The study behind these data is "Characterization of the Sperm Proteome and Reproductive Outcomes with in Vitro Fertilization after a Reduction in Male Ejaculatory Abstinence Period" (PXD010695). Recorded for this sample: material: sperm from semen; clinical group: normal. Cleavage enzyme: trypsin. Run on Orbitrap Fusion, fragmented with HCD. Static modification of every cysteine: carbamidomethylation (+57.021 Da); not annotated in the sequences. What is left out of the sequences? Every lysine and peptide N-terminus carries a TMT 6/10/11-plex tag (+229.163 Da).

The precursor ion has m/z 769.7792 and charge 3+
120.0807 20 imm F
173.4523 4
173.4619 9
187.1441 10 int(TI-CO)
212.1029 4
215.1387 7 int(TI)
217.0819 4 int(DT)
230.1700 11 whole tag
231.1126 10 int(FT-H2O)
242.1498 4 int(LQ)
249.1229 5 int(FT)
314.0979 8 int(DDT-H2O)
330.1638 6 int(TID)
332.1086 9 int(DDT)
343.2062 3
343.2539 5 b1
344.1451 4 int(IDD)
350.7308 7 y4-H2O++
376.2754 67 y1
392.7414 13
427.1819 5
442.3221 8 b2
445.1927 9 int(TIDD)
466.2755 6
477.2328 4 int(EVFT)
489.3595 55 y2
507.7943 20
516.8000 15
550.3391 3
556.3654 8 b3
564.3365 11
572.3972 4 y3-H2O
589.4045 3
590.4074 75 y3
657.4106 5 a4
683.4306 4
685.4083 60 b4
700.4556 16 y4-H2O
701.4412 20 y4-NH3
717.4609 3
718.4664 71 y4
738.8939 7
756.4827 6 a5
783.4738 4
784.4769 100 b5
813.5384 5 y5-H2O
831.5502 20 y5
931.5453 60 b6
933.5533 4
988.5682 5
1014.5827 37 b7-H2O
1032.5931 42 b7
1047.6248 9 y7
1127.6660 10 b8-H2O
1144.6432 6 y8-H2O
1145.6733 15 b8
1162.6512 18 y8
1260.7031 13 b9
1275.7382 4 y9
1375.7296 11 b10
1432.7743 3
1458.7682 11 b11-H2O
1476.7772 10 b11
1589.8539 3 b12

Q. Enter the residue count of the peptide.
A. 16 residues.

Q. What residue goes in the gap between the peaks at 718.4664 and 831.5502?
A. The distance between the peaks is 113.0838, which fits the residue mass of leucine or isoleucine (L/I), 113.0841.

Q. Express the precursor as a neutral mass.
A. M = (m/z − 1.00728) × 3 = 2306.316 Da.

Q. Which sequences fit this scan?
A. LVNEVFTIDDTLQTLK, 99%

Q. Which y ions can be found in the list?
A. y1, y2, y3, y4, y5, y7, y8 and y9.

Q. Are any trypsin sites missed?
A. Count: 0.

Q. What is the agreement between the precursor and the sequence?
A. Calculation gives m/z 769.7786, hence an error of +0.8 ppm.

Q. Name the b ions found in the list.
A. b1, b2, b3, b4, b5, b6, b7, b8, b9, b10, b11 and b12.